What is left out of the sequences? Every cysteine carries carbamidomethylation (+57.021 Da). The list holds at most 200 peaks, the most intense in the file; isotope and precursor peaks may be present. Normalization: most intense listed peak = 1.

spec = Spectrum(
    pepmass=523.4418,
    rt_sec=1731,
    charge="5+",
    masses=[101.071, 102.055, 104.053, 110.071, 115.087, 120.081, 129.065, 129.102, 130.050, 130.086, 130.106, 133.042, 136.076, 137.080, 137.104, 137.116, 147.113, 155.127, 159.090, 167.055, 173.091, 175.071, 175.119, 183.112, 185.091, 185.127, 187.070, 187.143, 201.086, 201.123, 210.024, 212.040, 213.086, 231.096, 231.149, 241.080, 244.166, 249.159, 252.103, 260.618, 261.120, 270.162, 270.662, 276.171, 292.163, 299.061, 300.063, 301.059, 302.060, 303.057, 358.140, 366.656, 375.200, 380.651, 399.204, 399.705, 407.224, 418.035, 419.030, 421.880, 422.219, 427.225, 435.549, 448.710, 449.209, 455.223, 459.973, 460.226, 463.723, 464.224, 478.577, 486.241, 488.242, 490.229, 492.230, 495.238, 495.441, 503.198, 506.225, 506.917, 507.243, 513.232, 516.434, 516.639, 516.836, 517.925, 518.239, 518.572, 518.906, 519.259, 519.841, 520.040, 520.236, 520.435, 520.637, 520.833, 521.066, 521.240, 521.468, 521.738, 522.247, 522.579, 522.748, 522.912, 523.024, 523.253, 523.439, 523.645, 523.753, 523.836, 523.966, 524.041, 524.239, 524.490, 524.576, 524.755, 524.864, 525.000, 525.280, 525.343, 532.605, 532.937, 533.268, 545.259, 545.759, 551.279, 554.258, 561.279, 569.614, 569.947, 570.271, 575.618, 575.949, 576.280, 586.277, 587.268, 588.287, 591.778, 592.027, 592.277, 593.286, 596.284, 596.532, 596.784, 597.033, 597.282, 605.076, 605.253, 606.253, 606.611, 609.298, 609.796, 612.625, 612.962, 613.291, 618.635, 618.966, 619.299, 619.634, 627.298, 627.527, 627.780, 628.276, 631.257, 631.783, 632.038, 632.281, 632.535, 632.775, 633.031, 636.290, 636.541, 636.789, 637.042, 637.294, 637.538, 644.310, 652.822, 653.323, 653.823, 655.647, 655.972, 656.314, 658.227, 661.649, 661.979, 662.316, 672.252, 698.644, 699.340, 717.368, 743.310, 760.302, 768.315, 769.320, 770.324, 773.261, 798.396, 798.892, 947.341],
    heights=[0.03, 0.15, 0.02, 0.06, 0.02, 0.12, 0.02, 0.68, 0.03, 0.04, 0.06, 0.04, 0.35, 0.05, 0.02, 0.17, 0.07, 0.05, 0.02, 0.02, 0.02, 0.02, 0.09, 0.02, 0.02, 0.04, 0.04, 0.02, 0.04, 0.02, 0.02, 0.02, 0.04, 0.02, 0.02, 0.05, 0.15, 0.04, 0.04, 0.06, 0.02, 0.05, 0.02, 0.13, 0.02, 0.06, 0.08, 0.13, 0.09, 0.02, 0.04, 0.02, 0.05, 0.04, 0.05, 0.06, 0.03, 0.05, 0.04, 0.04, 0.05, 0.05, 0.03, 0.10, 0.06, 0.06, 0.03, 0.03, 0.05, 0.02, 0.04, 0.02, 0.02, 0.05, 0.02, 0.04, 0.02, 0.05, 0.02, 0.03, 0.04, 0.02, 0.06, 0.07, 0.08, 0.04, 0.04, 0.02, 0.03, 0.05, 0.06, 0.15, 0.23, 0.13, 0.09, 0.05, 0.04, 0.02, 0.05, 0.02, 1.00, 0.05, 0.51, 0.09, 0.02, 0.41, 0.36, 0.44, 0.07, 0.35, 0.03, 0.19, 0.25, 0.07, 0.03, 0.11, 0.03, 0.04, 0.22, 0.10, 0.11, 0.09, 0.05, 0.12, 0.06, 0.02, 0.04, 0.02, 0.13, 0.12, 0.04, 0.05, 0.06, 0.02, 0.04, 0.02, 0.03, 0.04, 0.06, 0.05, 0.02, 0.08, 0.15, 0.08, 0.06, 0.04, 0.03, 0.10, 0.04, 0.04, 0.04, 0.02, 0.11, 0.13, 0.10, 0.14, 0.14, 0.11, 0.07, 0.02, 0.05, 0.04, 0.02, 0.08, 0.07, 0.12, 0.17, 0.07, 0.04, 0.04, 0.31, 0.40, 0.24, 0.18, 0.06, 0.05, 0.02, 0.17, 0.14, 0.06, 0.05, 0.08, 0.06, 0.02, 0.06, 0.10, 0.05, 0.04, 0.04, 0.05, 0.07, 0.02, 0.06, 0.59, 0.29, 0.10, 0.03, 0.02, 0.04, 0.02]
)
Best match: ACRDQEEEYKSKYEEEAHRR
Conf.: firm
Other contenders: n/a
Chemical formula: C107H165N35O40S
Theoretical neutral mass: 2612.1674 Da
Protein: Keratin, type II cytoskeletal 78 (KRT78, Q8N1N4)
Residues: 189-208
Protein's organism: Homo sapiens
Measured neutral mass: 2612.173 Da
Residues the ladder does not order: A1-D4, Y9-K10, A17-R19
Annotation: 101.071 (Imm-Q) | 102.055 (Imm-E) | 110.071 (Imm-H) | 133.042 (Imm-C(cam)) | 136.076 (Imm-Y) | 137.080 (Imm-Y M+1) | 175.119 (y1) | 252.103 (b4^2+) | 270.162 (y4^2+) | 270.662 (y4^2+ M+1) | 380.651 (b6^2+) | 399.204 (y6^2+) | 435.549 (y10^3+) | 463.723 (y7^2+) | 464.224 (y7^2+ M+1) | 503.198 (b4) | 519.841 (p-H2O^5+) | 520.040 (p-NH3^5+) | 520.236 (p-NH3^5+ M+1) | 520.435 (p-NH3^5+ M+2) | 520.637 (p-NH3^5+ M+3) | 523.439 (p^5+) | 532.605 (y12^3+) | 532.937 (y12^3+ M+1) | 533.268 (y12^3+ M+2) | 545.259 (y8^2+) | 545.759 (y8^2+ M+1) | 575.618 (y13^3+) | 575.949 (y13^3+ M+1) | 576.280 (y13^3+ M+2) | 609.298 (y9^2+) | 609.796 (y9^2+ M+1) | 618.635 (y14^3+) | 618.966 (y14^3+ M+1) | 619.299 (y14^3+ M+2) | 619.634 (y14^3+ M+3) | 631.257 (b5) | 644.310 (y10-NH3^2+) | 652.822 (y10^2+) | 653.323 (y10^2+ M+1) | 653.823 (y10^2+ M+2) | 661.649 (y15^3+) | 661.979 (y15^3+ M+1) | 662.316 (y15^3+ M+2) | 760.302 (b6) | 798.396 (y12^2+)

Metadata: Taxonomy: Homo sapiens. The sample: material: prostate tissue, FFPE radical prostatectomy; extract: whole cell protein extract, FASP digest; method: super-SILAC spike-in, SAX fractionation, Q Exactive. The proteins had been digested by trypsin. Fragmentation was done with HCD.